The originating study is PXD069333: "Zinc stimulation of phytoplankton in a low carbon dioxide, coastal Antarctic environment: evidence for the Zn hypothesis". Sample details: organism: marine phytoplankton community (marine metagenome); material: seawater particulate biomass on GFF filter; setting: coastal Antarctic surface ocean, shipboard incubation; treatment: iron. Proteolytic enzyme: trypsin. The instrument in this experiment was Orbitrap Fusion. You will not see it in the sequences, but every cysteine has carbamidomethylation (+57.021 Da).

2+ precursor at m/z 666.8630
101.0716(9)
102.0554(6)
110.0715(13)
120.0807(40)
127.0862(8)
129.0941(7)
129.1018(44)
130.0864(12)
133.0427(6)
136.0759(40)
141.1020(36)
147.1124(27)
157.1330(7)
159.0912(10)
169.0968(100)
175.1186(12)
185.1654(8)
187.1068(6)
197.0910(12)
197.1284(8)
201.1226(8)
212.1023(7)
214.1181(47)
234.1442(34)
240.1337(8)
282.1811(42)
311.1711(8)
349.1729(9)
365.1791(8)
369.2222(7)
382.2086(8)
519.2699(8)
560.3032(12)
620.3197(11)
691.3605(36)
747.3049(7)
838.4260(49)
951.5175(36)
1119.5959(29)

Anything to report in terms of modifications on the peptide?
No, there is none to report.

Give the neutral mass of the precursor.
1331.711 Da, found by subtracting 1.00728 from the m/z and multiplying the difference by 2.

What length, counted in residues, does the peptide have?
A total of 13 residues.

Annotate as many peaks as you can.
{"120.0807": "imm F", "129.1018": "y(1)-H2O", "130.0864": "y(1)-NH3", "141.1020": "PA-CO internal", "147.1124": "y(1)", "169.0968": "PA internal", "197.0910": "b(2)-NH3", "212.1023": "NP internal", "214.1181": "b(2)", "234.1442": "y(2)", "282.1811": "PAL internal", "311.1711": "b(3)", "349.1729": "y(3)", "365.1791": "b(4)-NH3", "382.2086": "b(4)", "519.2699": "y(5)", "560.3032": "y(11) 2+", "620.3197": "y(6)", "691.3605": "y(7)", "838.4260": "y(8)", "951.5175": "y(9)", "1119.5959": "y(11)"}

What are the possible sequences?
VNPALFATGIDSK (confident)

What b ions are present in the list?
b2, b3 and b4.

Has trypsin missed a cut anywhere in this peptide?
None present.

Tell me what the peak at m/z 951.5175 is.
m/z 951.5175 is labelled y(9), which refers to the last 9 residues (LFATGIDSK), charge 1+.

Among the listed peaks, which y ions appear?
y1, y2, y3, y5, y6, y7, y8, y9 and y11.